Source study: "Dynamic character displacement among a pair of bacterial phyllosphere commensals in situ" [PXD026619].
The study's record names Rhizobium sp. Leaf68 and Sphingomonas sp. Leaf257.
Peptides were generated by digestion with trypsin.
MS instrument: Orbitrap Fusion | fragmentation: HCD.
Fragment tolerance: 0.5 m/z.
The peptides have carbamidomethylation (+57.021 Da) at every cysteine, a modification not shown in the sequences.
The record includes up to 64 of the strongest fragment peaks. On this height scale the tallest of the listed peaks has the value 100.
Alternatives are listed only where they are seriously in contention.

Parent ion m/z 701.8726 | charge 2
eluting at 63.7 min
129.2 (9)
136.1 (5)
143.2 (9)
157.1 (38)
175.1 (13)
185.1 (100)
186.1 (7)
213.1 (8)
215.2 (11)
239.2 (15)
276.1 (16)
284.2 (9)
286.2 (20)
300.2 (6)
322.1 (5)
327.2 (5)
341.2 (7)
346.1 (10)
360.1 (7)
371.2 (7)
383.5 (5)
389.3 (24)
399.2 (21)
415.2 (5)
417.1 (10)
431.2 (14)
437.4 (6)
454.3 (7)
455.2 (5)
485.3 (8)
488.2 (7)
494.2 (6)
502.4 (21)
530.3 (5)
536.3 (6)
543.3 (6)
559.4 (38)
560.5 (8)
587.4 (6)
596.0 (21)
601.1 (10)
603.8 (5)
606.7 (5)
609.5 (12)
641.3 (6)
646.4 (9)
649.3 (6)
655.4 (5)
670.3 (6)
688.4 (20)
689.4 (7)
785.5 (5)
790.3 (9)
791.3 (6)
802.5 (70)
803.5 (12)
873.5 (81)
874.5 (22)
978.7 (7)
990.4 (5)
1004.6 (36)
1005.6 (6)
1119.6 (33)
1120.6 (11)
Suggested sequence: IAVDMANEGLITR
Assignment confidence: almost certain
Mods: none
Formula: C59H103N17O20S
Precursor error: +1.5 ppm
Matched intensity: 66%
Backbone bonds with an ion: 11 of 12
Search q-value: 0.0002
Observed mass: 1401.731 Da
Fragment assignments: 157.1 is a2, 175.1 is y1, 185.1 is b2, 276.1 is y2, 284.2 is b3, 389.3 is y3, 399.2 is b4, 437.4 is y8 2+, 485.3 is y4-NH3, 502.4 is y4, 530.3 is b5, 559.4 is y5, 601.1 is b6 or y11-H2O 2+, 670.3 is y6-H2O, 688.4 is y6, 689.4 is y6 isotope, 785.5 is y7-NH3, 802.5 is y7, 803.5 is y7 isotope, 873.5 is y8, 874.5 is y8 isotope, 1004.6 is y9, 1005.6 is y9 isotope, 1119.6 is y10, 1120.6 is y10 isotope